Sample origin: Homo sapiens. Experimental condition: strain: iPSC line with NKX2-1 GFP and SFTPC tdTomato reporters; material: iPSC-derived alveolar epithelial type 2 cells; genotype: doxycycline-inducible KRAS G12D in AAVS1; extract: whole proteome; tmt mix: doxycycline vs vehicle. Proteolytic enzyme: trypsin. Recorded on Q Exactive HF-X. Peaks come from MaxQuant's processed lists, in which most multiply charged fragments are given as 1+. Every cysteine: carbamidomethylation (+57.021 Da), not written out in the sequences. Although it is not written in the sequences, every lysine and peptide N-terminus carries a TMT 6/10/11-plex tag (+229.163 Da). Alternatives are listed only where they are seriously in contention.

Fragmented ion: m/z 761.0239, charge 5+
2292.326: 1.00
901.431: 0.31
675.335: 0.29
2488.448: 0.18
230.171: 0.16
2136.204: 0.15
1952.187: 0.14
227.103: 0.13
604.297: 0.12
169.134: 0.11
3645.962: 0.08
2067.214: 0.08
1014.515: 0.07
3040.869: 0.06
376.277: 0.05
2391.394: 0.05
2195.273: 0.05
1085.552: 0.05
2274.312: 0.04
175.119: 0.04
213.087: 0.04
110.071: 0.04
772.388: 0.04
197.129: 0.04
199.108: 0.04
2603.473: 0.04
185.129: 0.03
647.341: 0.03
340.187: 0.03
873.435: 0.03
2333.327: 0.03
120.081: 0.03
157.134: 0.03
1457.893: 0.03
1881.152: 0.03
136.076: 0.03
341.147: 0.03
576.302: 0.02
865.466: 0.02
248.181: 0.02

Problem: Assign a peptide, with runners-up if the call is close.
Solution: MGGEAPELALDPVPQDASTKKLSECLK
Est. probability: 0.99

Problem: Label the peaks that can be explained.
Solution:
157.134 → int(LA-CO)
169.134 → int(PV-CO)
185.129 → int(LA)
197.129 → int(PV)
199.108 → int(PE-CO)
213.087 → int(DP)
227.103 → int(PE)
230.171 → tag ion
340.187 → int(PEL)
341.147 → int(PQD)
376.277 → y1+
576.302 → a4+
604.297 → b4+
647.341 → a5+
675.335 → b5+
772.388 → b6+
865.466 → y5+
873.435 → a7+
901.431 → b7+
1014.515 → b8+
1085.552 → b9+
1881.152 → y10+
1952.187 → y11+
2067.214 → y12+
2195.273 → y13+
2274.312 → y14-H2O+
2292.326 → y14+
2391.394 → y15+
2488.448 → y16+
2603.473 → y17+

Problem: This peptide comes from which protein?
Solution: Apoptosis regulator BAX (BAX, Q07812), residues 38 to 64.

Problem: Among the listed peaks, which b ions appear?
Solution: b4, b5, b6, b7, b8 and b9.

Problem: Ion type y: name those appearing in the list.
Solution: y1, y5, y10, y11, y12, y13, y14, y15, y16 and y17.

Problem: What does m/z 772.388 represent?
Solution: The ion at m/z 772.388 is b6+, corresponding to the first 6 residues (MGGEAP), charge 1+.